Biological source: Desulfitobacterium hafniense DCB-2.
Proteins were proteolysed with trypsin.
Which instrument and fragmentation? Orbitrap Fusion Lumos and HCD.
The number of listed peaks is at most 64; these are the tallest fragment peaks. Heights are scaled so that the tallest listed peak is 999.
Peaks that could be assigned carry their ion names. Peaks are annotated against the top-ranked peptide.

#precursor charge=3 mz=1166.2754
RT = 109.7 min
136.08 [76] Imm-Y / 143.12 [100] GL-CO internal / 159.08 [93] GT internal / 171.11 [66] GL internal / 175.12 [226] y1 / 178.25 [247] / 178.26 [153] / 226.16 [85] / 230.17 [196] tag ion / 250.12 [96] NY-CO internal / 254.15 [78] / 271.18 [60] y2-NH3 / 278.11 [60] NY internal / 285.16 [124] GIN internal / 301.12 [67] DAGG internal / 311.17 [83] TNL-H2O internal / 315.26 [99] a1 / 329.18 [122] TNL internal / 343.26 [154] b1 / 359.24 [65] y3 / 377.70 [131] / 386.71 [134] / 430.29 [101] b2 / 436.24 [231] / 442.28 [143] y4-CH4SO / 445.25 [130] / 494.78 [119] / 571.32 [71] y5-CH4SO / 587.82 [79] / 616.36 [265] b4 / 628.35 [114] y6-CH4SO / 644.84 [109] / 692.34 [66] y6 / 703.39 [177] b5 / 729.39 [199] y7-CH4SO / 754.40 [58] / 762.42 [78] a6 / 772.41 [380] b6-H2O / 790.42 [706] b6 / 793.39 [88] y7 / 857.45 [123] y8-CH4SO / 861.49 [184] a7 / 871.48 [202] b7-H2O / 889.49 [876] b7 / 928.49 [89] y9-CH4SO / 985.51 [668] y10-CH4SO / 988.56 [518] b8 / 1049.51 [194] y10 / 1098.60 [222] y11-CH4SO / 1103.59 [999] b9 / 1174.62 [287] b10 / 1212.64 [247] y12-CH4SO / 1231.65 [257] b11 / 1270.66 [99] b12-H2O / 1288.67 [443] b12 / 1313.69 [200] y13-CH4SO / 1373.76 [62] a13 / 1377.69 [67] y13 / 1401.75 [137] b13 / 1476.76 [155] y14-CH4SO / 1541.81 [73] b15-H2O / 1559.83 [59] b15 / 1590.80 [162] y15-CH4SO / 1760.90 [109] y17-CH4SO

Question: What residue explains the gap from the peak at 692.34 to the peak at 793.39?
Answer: The two peaks differ by 101.05; this matches threonine (T), residue mass 101.05.

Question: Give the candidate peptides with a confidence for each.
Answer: (tmt)-ISGESSVVDAGGLGTIGINYTNLGAQTGEM(ox)ALR
Confidence: 0.99

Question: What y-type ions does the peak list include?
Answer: y1, y3, y6, y7, y10 and y13.

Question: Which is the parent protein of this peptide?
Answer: ABC transporter substrate-binding protein (Dhaf_2828, B8FXD3), residues 264 to 296.

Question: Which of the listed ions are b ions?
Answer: b1, b2, b4, b5, b6, b7, b8, b9, b10, b11, b12, b13 and b15.

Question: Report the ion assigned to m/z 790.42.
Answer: The m/z 790.42 peak is b6, meaning the first 6 residues (ISGESS), charge 1+.